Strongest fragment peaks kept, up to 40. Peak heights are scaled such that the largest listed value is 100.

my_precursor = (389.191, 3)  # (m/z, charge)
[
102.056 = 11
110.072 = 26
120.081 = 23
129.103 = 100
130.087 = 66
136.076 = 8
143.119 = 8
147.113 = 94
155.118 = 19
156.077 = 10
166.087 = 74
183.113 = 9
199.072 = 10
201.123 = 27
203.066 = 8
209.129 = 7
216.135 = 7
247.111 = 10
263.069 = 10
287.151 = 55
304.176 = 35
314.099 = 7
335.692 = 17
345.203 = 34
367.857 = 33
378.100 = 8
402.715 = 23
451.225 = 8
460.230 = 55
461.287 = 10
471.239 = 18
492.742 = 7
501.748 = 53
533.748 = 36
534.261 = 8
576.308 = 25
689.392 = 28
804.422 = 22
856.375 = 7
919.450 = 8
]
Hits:
* VM[+15.9949]DDLDRASK (confidence 0.99)
Modifications: oxidation on M2
Calculated monoisotopic mass: 1164.5445 Da
Share of listed intensity explained: 62%
Bond coverage: 7 of 9
Protein's organism: Homo sapiens
Observed mass: 1164.551 Da
Order not shown by the fragments: R7-S9
Interpreted peaks: y1-H2O at 129.103 | y1-NH3 at 130.087 | y1 at 147.113 | b2-CH4SO at 183.113 | y2-H2O at 216.135 | b2 at 247.111 | int. M[+15.9949]D at 263.069 | y6^2 at 345.203 | precursor-CH4SO^3 at 367.857 | int. M[+15.9949]DD at 378.100 | y7^2 at 402.715 | y8-H2O^2 at 451.225 | y8^2 at 460.230 | y4 at 461.287 | y9-CH4SO^2 at 501.748 | y9^2 at 533.748 | y5 at 576.308 | y6 at 689.392 | y7 at 804.422 | y8 at 919.450

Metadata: The analysed material came from Homo sapiens. Sample details: method: Q Exactive, LC-MS/MS. Protease used: trypsin. The method of fragmentation was HCD.